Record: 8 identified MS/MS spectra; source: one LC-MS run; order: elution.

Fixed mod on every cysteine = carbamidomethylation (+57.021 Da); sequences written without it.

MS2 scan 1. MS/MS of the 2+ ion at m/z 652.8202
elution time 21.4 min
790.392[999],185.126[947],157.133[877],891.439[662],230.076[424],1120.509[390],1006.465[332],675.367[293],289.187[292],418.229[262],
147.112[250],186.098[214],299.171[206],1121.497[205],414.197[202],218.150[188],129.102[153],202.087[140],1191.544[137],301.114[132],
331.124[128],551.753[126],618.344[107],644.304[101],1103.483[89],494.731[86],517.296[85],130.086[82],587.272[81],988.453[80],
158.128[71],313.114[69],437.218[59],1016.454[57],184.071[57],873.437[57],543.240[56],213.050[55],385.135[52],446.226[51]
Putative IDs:
* LANDTN[Deamidated]GTVEAAK, 0.99
Modified residues: deamidation on N6
Order not fixed by the main ion series: none
Peak identities:
  147.112 y1 +K
  218.150 y2 +A
  289.187 y3 +A
  418.229 y4 +E
  517.296 y5 +V
  618.344 y6 +T
  675.367 y7 +G
  790.392 y8 +N[Deamidated]
  891.439 y9 +T
  446.226 y9 2+
  1006.465 y10 +D
  1120.509 y11 +N
  1191.544 y12 +A
  185.126 b2 +LA
  299.171 b3 +N
  414.197 b4 +D
  1016.454 b10
  129.102 y1-H2O
  130.086 y1-NH3
  873.437 y9-H2O
  437.218 y9-H2O 2+
  988.453 y10-H2O
  494.731 y10-H2O 2+
  1103.483 y11-NH3
  551.753 y11-H2O 2+
  587.272 y12-H2O 2+
  157.133 a2
  644.304 parent-NH3 2+
  230.076 int. ND
  301.114 int. AND
  313.114 int. NDT-H2O
  331.124 int. NDT

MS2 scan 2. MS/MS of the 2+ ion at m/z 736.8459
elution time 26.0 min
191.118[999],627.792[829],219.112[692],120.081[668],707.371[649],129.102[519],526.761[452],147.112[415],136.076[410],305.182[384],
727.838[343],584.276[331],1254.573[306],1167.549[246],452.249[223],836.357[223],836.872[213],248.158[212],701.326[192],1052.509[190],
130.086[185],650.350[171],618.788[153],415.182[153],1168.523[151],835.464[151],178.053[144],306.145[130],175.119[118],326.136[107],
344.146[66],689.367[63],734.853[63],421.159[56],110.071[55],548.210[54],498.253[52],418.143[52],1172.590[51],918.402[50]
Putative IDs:
* AFSN[Deamidated]GCKGPTFGTK, 0.99
Modified residues: deamidation on N4
Order not fixed by the main ion series: P9-T10
Peak identities:
  147.112 y1 +K
  248.158 y2 +T
  305.182 y3 +G
  452.249 y4 +F
  650.350 y6 +PT
  707.371 y7 +G
  835.464 y8 +K
  498.253 y9 2+ +C
  1052.509 y10 +G
  526.761 y10 2+
  1167.549 y11 +N[Deamidated]
  584.276 y11 2+
  1254.573 y12 +S
  627.792 y12 2+
  701.326 y13 2+ +F
  219.112 b2 +AF
  306.145 b3 +S
  129.102 y1-H2O
  130.086 y1-NH3
  689.367 y7-H2O
  618.788 y12-H2O 2+
  191.118 a2
  727.838 parent-H2O 2+
  120.081 Imm-F

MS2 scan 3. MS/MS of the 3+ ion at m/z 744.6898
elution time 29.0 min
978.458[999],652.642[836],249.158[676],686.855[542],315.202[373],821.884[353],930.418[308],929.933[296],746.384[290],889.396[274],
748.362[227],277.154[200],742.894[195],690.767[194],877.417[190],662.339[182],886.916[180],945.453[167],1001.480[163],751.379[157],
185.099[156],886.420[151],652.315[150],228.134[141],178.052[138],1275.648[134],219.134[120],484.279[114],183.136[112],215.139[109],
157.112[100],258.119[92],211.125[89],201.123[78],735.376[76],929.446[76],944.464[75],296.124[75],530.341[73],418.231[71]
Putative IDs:
* YLPSEFGN[Deamidated]DVDRSHAVEPAK, 0.85
Modified residues: deamidation on N8
Order not fixed by the main ion series: Y1-L2, G7-N8, D9-E17, P18-K20
Peak identities:
  315.202 y3 +PAK
  662.339 y12 2+
  748.362 y14 2+ +GN[Deamidated]
  821.884 y15 2+ +F
  886.420 y16 2+ +E
  929.933 y17 2+ +S
  978.458 y18 2+ +P
  652.642 y18 3+
  277.154 b2 +YL
  201.123 y2-NH3
  877.417 y16-H2O 2+
  249.158 a2
  886.916 y16 2+ iso1

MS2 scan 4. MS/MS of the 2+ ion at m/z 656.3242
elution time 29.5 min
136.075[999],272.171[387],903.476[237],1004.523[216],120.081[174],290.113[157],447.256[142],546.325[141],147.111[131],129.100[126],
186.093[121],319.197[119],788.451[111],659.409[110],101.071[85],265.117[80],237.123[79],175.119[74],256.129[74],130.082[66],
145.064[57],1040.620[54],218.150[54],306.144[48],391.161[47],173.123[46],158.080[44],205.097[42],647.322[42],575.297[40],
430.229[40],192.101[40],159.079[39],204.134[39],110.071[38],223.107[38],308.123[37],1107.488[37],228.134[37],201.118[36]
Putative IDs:
* GSYTDELVQTAK, 0.99
Modified residues: none
Cleavage: one end was not made by the enzyme
Order not fixed by the main ion series: G1-Y3
Peak identities:
  147.111 y1 +K
  218.150 y2 +A
  319.197 y3 +T
  447.256 y4 +Q
  546.325 y5 +V
  659.409 y6 +L
  788.451 y7 +E
  903.476 y8 +D
  1004.523 y9 +T
  308.123 b3 +GSY
  430.229 y4-NH3
  575.297 y10-H2O 2+
  290.113 b3-H2O
  391.161 b4-H2O
  647.322 parent-H2O 2+
  228.134 int. VQ
  237.123 int. YT-CO
  265.117 int. YT
  101.071 Imm-Q
  136.075 Imm-Y

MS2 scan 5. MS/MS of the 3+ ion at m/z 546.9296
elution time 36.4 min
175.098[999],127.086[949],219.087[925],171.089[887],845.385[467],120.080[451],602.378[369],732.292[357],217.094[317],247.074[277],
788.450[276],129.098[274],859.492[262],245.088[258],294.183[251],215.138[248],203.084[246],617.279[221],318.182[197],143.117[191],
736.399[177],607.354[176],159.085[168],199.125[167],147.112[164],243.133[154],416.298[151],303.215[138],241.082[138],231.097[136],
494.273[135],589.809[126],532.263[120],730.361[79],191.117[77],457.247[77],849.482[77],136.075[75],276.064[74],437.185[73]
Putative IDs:
* AMEEN[Deamidated]GFAWWIKR, 0.90
Modified residues: deamidation on N5
Order not fixed by the main ion series: A1-M2, N5-F7, K12-R13
Peak identities:
  303.215 y2 +KR
  416.298 y3 +I
  602.378 y4 +W
  788.450 y5 +W
  859.492 y6 +A
  589.809 y9 2+ +N[Deamidated]GF
  203.084 b2 +AM
  120.080 Imm-F

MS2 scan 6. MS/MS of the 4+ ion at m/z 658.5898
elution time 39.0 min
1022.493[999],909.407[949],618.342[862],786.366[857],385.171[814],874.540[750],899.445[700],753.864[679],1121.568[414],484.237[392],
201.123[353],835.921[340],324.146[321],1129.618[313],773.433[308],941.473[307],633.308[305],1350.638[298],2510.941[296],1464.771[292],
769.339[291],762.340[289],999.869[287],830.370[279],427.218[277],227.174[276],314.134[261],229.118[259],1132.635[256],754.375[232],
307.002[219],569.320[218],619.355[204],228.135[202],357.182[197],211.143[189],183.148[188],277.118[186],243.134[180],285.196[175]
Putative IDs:
* QGKDEDLLILPTDAVLFEDSHFK at M+1, 0.90
Modified residues: none
Order not fixed by the main ion series: Q1-L7, I9-A14, D19-K23
Peak identities:
  633.308 y5
  762.340 y6 +E
  909.407 y7 +F
  1022.493 y8 +L
  1121.568 y9 +V
  786.366 b7
  899.445 b8 +L
  769.339 b7-NH3
  385.171 b7-NH3 2+
  314.134 int. PTD
  427.218 int. LPTD
  484.237 int. PTDAV

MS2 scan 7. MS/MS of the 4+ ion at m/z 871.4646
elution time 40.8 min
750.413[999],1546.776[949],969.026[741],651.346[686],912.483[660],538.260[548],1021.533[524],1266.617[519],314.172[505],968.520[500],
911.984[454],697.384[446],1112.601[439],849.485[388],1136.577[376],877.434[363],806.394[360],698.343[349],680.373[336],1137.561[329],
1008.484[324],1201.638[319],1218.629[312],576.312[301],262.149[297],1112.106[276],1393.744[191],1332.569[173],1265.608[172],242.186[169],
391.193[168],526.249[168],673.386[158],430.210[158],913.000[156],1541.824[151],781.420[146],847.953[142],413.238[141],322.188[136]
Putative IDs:
* TGAHKKPDFLALNPFGQIPALEDGDVVLFESR at M+1, 0.90
Modified residues: none
Order not fixed by the main ion series: T1-N13, P14-G16, P19-L21, E22-D23, G24-D25, S31-R32
Peak identities:
  262.149 y2 +SR
  391.193 y3 +E
  538.260 y4 +F
  651.346 y5 +L
  750.413 y6 +V
  849.485 y7 +V
  1021.533 y9 +GD
  1265.608 y11 +ED
  1546.776 y14 +PAL
  1393.744 b13
  697.384 b13 2+
  847.953 b16 2+ +PFG
  911.984 b17 2+ +Q
  968.520 b18 2+ +I
  314.172 int. ALE
  430.210 int. PFGQ
  526.249 int. PALED
  912.483 b17 2+ iso1
  969.026 b18 2+ iso1
  1266.617 y11 iso1

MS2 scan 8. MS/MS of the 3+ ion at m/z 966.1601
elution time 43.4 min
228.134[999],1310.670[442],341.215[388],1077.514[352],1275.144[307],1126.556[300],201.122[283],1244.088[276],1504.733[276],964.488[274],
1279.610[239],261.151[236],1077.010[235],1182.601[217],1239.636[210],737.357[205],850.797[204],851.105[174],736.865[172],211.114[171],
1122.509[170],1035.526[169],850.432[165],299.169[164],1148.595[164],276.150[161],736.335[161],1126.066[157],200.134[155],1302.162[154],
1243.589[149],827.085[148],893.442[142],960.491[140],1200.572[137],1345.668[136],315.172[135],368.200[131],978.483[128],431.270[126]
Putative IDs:
* LNSATTDLEKAEAQIGVDVHSALNAALSG at M+1, 0.90
Modified residues: none
Order not fixed by the main ion series: L1-N2, S3-Q14, G16-A22, A26-G29
Peak identities:
  1310.670 y14
  228.134 b2 +LN
  736.865 b14 2+
  1126.066 b22 2+
  1182.601 b23 2+ +L
  1239.636 b24 2+ +N
  1275.144 b25 2+ +A
  1302.162 b26-NH3 2+
  299.169 int. QIG

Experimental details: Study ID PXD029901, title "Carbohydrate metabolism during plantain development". The sample material stems from Musa AAB Group. Fruit pulp proteomes of two plantain banana cultivars were followed from bunch emergence to maturity to study starch and sugar synthesis and breakdown. Five plants per cultivar were sampled repeatedly, one fruit per plant, at successive weeks after bunch emergence (6 to 12 weeks analysed by proteomics), combined with metabolite quantification and flux modelling. Sample details: material: fruit pulp; extract: phenol extraction, ammonium acetate precipitation, tryptic digest. Proteins were cut into peptides with trypsin. The mass spectrometer was Q Exactive.